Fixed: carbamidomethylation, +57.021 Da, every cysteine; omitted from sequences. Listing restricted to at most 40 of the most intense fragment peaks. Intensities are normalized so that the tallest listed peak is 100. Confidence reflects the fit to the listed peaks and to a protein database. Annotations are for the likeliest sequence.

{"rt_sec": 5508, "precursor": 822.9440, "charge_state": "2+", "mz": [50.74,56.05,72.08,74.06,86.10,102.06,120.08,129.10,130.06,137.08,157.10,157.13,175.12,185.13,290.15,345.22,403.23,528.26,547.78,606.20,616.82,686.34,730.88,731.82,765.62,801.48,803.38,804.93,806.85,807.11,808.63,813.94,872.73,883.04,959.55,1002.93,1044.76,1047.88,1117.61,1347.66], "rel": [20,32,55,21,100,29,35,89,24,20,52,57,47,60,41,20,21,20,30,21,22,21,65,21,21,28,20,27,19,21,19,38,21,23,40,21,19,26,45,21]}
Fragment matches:
y1 175.12
y2 290.15
y3 403.23
y7 801.48
y9 959.55
y11 1117.61
y12(2+) 616.82
y13 1347.66
y14(2+) 730.88
b2 185.13
b5 528.26
b7 686.34
a2 157.13
p-H2O(2+) 813.94
T immonium 74.06
L/I immonium 86.10
Best candidate: AILDDGTGTLTAILDR (prob. 99%)
Mods: none
Molecular formula: C70H121N19O26
Precursor mass error: +0.3 ppm
Cleavages seen: 9 of 15
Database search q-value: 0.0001
Precursor neutral mass: 1643.873 Da

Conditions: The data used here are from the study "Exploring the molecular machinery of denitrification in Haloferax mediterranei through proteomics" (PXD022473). Source organism: Haloferax mediterranei ATCC 33500. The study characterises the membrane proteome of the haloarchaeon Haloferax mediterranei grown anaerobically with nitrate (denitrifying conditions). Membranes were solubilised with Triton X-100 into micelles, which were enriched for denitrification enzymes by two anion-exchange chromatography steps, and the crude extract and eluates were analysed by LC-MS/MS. Sample details: strain: R-4 (ATCC 33500); material: membrane fraction (detergent micelles); genotype: wild type; treatment: anaerobic with 50 mM nitrate (denitrifying); time: 6 days anaerobic incubation; medium: 20% salt water with 0.5% yeast extract; extract: Triton X-100 solubilised membrane proteins; method: reversed-phase peptide LC, positive ESI QTOF, Auto MS/MS. Proteins were proteolysed with trypsin. Note that fragmentation was by CID.